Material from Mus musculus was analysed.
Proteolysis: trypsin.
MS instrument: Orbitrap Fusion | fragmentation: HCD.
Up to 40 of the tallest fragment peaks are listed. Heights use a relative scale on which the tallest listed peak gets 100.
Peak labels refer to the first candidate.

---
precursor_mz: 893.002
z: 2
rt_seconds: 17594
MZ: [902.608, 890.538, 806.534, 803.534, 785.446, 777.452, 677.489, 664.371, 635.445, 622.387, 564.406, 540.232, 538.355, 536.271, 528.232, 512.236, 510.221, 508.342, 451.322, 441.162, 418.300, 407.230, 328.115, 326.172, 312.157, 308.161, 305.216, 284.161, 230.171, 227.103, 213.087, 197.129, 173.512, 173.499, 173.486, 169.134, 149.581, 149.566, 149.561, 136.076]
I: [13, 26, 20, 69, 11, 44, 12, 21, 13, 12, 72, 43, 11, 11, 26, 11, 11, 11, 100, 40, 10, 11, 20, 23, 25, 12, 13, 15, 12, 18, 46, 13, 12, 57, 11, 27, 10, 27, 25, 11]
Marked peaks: 451.322 -> y1+, 564.406 -> y2+, 635.445 -> y3+, 803.534 -> y5+, 902.608 -> y6+, 441.162 -> b4+, 540.232 -> b5+, 512.236 -> a5+, 308.161 -> internal-EVP-H2O, 312.157 -> internal-PDV, 326.172 -> internal-EVP, 328.115 -> internal-DPD, 305.216 -> cleaved tag
Interpretation: [+42.0106]-ADPDVLTEVPAALK[+304.2071] (prob. 99%)
Mods: acetylation on the N-terminus and a TMTpro tag on K14 | Formula: C74[13C]7H134N16[15N]2O26 | Intensity explained: 47% | Observed mass: 1783.989 Da | Order not fixed by the main ion series: A1-D4, L6-E8, P10-A11